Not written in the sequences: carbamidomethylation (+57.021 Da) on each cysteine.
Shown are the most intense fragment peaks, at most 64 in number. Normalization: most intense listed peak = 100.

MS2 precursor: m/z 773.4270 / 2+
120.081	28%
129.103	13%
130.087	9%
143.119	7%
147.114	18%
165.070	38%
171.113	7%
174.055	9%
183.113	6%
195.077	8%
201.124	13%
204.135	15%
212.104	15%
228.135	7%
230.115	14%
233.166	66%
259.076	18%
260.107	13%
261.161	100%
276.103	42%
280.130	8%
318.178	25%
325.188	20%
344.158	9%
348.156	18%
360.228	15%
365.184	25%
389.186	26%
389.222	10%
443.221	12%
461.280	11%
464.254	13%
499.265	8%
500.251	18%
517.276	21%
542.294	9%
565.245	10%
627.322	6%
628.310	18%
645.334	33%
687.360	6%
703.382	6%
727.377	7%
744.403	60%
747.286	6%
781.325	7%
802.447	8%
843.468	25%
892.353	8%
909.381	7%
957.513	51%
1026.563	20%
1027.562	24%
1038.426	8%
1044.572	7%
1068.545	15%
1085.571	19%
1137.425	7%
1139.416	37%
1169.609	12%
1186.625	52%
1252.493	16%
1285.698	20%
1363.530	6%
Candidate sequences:
1. LFVTQNVVQQANGK (confidence 0.99)
Formula: C68H112N20O21
Calculated monoisotopic mass: 1544.8311 Da
Explained intensity: 62%
Bond coverage: 12 of 13
Protein: Cell division cycle protein 20 homolog B (CDC20B, Q86Y33)
Protein's organism: Homo sapiens
Precursor neutral mass: 1544.839 Da
Peaks accounted for: b2 at 261.161, a2 at 233.166, y7 at 744.403, y11 at 1186.625, y9 at 957.513, y6 at 645.334, F immonium at 120.081, y3 at 318.178, y8 at 843.468, y5 at 517.276, y12 at 1285.698, y10 at 1085.571, y6-NH3 at 628.310, y1 at 147.114, y5-NH3 at 500.251, y10-NH3 at 1068.545, b3 at 360.228, y2 at 204.135, int(TQ-H2O) at 212.104, int(TQ) at 230.115, y1-H2O at 129.103, int(VT) at 201.124, y11-NH3 at 1169.609, b4 at 461.280, y4 at 389.222, y1-NH3 at 130.087, int(TQN) at 344.158, b7 at 802.447, int(VQ) at 228.135, y7-NH3 at 727.377, b6 at 703.382, int(VT-H2O) at 183.113

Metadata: Sampled organism(s): Homo sapiens. For these spectra the fragmentation method was HCD.